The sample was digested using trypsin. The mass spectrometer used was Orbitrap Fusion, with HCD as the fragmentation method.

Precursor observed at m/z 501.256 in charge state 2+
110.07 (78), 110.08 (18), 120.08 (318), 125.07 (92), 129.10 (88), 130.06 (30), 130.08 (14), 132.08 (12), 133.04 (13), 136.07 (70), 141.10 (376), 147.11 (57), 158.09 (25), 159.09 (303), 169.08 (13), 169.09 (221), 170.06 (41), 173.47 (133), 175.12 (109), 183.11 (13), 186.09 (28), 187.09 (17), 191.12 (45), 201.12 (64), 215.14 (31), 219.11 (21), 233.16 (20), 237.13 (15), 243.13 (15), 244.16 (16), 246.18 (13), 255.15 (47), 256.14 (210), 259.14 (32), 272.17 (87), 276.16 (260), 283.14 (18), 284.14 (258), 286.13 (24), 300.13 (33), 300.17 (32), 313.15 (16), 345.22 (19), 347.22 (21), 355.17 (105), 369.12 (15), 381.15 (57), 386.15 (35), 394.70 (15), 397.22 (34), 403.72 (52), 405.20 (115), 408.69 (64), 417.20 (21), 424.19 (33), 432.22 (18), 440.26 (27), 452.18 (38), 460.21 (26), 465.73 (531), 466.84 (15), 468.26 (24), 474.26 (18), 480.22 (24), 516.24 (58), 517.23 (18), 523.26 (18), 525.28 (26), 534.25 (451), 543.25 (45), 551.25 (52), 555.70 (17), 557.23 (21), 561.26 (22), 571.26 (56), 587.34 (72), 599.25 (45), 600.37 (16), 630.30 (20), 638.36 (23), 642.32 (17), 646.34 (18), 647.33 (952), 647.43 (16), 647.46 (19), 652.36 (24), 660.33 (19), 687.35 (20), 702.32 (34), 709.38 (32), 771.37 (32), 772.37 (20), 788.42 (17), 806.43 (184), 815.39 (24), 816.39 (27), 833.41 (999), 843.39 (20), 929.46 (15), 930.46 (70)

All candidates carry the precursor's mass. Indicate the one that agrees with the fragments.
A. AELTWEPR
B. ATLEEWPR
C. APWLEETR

Option C.

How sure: 0.99
Peak assignments: 175.12 -> y1 | 276.16 -> y2 | 405.20 -> y3 | 534.25 -> y4 | 647.33 -> y5 | 833.41 -> y6 | 930.46 -> y7 | 465.73 -> y7++ | 169.09 -> b2 | 355.17 -> b3 | 468.26 -> b4 | 158.09 -> y1-NH3 | 259.14 -> y2-NH3 | 516.24 -> y4-H2O | 630.30 -> y5-NH3 | 815.39 -> y6-H2O | 408.69 -> y6-NH3++ | 141.10 -> a2 | 215.14 -> int LE-CO | 243.13 -> int LE | 256.14 -> int PW-CO | 272.17 -> int WL-CO | 284.14 -> int PW | 300.17 -> int WL | 397.22 -> int PWL | 159.09 -> immonium W
Likely co-fragmented peptide: FADQHVPGSAFTVK/3 at m/z 501.92, with 147.11 -> y1 | 219.11 -> b2 | 246.18 -> y2 | 347.22 -> y3 | 599.25 -> b5 | 652.36 -> y6 | 709.38 -> y7 | 806.43 -> y8